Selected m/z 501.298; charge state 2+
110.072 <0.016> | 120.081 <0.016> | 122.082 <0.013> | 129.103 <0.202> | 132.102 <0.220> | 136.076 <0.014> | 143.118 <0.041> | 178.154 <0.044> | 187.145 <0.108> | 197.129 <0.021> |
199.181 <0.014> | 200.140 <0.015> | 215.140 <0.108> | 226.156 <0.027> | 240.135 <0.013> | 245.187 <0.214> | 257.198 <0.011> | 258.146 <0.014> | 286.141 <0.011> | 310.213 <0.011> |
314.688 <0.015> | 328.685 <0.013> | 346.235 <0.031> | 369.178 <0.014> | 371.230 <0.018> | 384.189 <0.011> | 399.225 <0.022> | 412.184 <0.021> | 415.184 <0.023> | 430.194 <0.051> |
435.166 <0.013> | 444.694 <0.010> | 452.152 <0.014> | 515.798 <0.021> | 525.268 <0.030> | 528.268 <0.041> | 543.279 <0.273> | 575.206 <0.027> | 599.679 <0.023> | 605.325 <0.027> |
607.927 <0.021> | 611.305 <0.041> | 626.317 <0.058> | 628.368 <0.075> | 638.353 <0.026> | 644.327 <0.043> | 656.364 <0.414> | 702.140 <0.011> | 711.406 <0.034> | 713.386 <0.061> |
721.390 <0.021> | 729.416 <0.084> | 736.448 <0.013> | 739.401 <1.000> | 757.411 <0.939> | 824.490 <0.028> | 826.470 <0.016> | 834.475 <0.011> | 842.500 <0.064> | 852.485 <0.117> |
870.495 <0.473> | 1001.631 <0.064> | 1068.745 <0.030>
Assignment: KEGDLITLL
Confidence: very high
Close rivals: none in contention
PTMs: none | Cleavages seen: 6 of 8 | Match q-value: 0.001 | Taxon: Homo sapiens | Residues the ladder does not order: K1-E2, G3-D4
Identified fragments:
mz,ion
739.40,b7-H2O
757.41,b7
870.50,b8
656.36,b6
543.28,b5
132.10,y1
245.19,y2
852.49,b8-H2O
215.14,internal IT
187.15,internal IT-CO
729.42,a7
628.37,a6
842.50,a8
430.19,b4
346.24,y3
525.27,b5-H2O
638.35,b6-H2O
415.18,internal EGDL
399.23,internal GDLI
197.13,internal IT-H2O
412.18,b4-H2O
258.15,b2
240.14,b2-H2O
328.69,b6²⁺
286.14,internal GDL

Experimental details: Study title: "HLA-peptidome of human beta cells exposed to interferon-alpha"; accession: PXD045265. Biological source: Homo sapiens. Conditions of this sample: strain: ECN90 beta-cell line; material: pancreatic beta cells; treatment: interferon-alpha; fraction: odd HPLC fractions pool. Proteolytic digestion was not part of the sample preparation. The instrument was Q Exactive HF.